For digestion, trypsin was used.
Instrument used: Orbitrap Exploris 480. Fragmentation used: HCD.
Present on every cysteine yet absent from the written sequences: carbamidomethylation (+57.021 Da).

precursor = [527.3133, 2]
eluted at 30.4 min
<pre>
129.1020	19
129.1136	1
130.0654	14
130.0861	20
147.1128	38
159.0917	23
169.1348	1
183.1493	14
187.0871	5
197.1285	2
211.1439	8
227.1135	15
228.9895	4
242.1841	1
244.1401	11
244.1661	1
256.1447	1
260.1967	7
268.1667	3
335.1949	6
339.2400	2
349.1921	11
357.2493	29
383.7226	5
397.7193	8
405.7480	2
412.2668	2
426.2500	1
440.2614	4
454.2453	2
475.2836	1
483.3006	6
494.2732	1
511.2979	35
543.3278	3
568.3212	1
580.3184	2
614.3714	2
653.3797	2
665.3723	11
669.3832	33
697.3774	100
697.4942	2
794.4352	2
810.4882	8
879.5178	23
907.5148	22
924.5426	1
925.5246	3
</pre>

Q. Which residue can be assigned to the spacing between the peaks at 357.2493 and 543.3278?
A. The spacing of 186.0785 matches tryptophan (W), whose residue mass is 186.0793.

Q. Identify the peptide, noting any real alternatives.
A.
1) SRPVAWPLK: 99%

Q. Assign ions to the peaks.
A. 129.10 = y1-H2O | 129.11 = immonium R | 130.09 = y1-NH3 | 147.11 = y1 | 159.09 = immonium W | 169.13 = internal PV-CO | 183.15 = internal PL-CO | 197.13 = internal PV | 211.14 = internal PL | 227.11 = b2-NH3 | 242.18 = y2-H2O | 244.14 = b2 | 260.20 = y2 | 268.17 = internal PVA | 339.24 = y3-H2O | 349.19 = b6++ | 357.25 = y3 | 397.72 = b7++ | 405.75 = y7++ | 412.27 = a4 | 440.26 = b4 | 454.25 = internal PVAW | 475.28 = y8-NH3++ | 483.30 = a5 | 494.27 = b5-NH3 | 511.30 = b5 | 543.33 = y4 | 614.37 = y5 | 669.38 = a6 | 697.38 = b6 | 794.44 = b7 | 810.49 = y7 | 879.52 = a8 | 907.51 = b8

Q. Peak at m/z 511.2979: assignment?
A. The identity of the m/z 511.2979 peak is b5: the first 5 residues (SRPVA), charge 1+.

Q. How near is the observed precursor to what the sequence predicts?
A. Since the calculated m/z is 527.3138, the error works out to -1.0 ppm.